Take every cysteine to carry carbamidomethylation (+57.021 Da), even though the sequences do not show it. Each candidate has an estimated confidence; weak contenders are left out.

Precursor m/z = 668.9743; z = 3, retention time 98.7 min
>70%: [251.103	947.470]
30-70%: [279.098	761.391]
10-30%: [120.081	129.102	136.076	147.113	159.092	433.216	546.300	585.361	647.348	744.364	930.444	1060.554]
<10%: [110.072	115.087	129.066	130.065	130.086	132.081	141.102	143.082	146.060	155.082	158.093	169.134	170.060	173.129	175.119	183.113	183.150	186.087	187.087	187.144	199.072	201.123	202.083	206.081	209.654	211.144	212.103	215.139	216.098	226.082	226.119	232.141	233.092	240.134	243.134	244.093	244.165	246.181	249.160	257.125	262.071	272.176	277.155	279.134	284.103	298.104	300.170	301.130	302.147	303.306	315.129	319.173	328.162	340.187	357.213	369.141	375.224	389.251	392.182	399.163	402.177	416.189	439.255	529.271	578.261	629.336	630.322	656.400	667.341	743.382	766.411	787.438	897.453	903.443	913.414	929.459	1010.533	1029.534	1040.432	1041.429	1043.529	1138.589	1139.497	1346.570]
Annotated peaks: [(147.113, "y(1)"), (246.181, "y(2)"), (375.224, "y(3)"), (585.361, "y(5)"), (656.400, "y(6)"), (787.438, "y(7)"), (143.082, "b(2)"), (257.125, "b(3)"), (129.102, "y(1)-H2O"), (130.086, "y(1)-NH3"), (357.213, "y(3)-H2O"), (369.141, "b(4)-NH3"), (115.087, "a(2)"), (120.081, "F immonium"), (136.076, "Y immonium")]
What it could be: {"AANEAGYFNEEMAPIEVK + a sodium ion in place of a proton (+21.982 Da) (site open)": "low"}

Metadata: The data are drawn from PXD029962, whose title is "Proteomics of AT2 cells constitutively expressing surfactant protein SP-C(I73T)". Sample from Mus musculus. Digestion was done with trypsin. MS2 spectra: HCD, acquired on Q Exactive HF.